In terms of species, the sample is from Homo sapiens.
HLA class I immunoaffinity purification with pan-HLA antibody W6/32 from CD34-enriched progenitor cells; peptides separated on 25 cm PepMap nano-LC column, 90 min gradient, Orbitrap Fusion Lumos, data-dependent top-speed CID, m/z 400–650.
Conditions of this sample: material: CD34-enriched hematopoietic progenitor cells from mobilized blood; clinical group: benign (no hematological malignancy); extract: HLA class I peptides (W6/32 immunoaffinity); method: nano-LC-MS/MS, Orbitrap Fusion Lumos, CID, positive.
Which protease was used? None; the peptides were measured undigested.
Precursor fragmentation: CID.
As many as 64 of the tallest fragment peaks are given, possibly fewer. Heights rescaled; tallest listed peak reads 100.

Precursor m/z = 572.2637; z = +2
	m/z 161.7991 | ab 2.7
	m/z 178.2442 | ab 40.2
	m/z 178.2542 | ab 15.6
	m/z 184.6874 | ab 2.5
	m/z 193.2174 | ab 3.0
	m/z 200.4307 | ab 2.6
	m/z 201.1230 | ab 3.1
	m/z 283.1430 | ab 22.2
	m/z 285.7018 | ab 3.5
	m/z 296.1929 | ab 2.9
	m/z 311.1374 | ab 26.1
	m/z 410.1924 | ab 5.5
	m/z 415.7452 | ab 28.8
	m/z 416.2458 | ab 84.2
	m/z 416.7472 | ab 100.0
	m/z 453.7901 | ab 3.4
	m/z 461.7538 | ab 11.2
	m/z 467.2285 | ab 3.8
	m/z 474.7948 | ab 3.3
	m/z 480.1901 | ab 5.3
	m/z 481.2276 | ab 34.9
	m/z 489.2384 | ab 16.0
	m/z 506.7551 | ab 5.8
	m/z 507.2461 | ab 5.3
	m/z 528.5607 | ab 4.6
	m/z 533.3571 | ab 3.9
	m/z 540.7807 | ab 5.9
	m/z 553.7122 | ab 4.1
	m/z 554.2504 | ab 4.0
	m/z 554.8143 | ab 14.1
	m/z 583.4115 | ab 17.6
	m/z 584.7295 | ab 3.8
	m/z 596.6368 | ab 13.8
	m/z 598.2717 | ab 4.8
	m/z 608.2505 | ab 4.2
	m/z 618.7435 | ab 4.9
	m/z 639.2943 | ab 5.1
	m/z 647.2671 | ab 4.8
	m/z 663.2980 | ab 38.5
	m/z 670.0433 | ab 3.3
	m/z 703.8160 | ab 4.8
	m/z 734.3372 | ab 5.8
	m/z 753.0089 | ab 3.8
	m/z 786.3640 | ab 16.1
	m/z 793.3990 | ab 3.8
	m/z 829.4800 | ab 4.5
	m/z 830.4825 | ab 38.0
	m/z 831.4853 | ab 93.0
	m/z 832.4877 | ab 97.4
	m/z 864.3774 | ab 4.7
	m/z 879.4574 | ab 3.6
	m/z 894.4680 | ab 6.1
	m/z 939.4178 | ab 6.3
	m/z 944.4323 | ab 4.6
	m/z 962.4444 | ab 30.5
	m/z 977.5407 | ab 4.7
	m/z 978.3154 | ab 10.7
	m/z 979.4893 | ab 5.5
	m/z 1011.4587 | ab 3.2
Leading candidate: EEVFGTADLY - 0.70 / TVAFDEADIY - 0.25
More than one peptide fits the precursor and some of the fragments.
Neutral mass: 1142.513 Da
Annotated peaks, assuming the first:
410.19: y3
481.23: y4
639.29: y6
786.36: y7
663.30: b6
734.34: b7
962.44: b9
944.43: b9-H2O